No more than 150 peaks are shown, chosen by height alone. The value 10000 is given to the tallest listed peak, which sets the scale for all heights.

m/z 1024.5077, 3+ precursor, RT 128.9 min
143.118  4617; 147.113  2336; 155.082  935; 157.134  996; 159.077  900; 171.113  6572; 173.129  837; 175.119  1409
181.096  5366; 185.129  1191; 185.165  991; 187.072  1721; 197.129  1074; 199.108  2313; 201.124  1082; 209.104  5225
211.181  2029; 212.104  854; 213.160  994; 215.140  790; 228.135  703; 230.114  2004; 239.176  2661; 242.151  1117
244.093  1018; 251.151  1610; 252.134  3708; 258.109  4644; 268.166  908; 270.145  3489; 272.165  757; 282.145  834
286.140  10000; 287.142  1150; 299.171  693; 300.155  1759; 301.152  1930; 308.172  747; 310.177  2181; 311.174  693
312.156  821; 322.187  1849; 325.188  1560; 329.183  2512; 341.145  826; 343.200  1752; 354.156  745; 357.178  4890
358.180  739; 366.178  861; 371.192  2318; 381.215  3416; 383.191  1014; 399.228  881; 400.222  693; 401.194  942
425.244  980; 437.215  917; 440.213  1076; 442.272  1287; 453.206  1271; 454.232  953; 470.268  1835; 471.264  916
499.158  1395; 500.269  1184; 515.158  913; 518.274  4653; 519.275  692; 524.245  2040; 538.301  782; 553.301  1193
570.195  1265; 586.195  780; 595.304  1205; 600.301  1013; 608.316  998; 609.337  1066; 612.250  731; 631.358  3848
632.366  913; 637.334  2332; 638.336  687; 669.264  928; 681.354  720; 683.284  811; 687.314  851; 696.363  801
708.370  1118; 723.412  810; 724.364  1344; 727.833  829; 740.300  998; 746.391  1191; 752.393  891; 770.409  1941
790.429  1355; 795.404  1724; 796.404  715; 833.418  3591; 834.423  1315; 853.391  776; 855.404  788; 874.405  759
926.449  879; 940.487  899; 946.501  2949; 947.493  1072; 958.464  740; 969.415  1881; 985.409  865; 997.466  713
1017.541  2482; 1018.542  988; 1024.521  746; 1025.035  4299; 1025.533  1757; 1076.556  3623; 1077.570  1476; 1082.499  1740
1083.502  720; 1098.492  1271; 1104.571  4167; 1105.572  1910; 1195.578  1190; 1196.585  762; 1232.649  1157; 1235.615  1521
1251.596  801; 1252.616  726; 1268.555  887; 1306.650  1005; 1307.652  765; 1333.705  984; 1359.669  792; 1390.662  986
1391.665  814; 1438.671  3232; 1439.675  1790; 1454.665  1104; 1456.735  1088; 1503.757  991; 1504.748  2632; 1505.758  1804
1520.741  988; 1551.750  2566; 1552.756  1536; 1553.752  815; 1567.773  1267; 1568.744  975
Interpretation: VADALTQAVAHM[Oxidation]DDLPTAMSALSDLHAYK (95%)
Monoisotopic mass: 3070.4740 Da; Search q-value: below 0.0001; Neutral mass: 3070.501 Da; Residues whose order the peaks leave open: V1-A2, T6-A8, V9-D14, P16-T17
Peak identities: 143.118 a2 | 147.113 y1 | 171.113 b2 | 242.151 internal-AVA | 252.134 internal-PTA-H2O | 258.109 internal-ADA | 270.145 internal-PTA | 286.140 b3 | 287.142 b3 iso1 | 299.171 internal-QAV | 300.155 internal-DAL | 301.152 internal-TQA | 308.172 internal-VAH | 310.177 y2 | 322.187 internal-LHA | 325.188 internal-LTQ-H2O | 329.183 a4 | 343.200 internal-LTQ | 357.178 b4 | 358.180 b4 iso1 | 366.178 internal-DLH | 371.192 internal-ADAL | 381.215 y3 | 400.222 internal-TQAV | 437.215 internal-DLHA | 470.268 b5 | 500.269 y9-H2O^2 | 515.158 internal-HM[Oxidation]DD | 518.274 y4 | 519.275 y4 iso1 | 553.301 b6-H2O | 631.358 y5 | 632.366 y5 iso1 | 681.354 b7-H2O | 727.833 b14^2 | 746.391 y6 | 752.393 b8-H2O | 770.409 b8 | 833.418 y7 | 834.423 y7 iso1 | 946.501 y8 | 1017.541 y9 | 1018.542 y9 iso1 | 1104.571 y10 | 1105.572 y10 iso1 | 1235.615 y11 | 1306.650 y12 | 1307.652 y12 iso1 | 1390.662 y13-NH3 | 1391.665 y13-NH3 iso1 | 1454.665 b14 | 1503.757 b15-CH4SO | 1504.748 y14 | 1505.758 y14 iso1

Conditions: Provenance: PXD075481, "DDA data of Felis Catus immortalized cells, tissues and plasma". Organism(s): Felis catus. The sample: material: brain tissue; health: healthy. enzyme=trypsin. The fragmentation method was HCD, and the measurements were made on Q Exactive HF.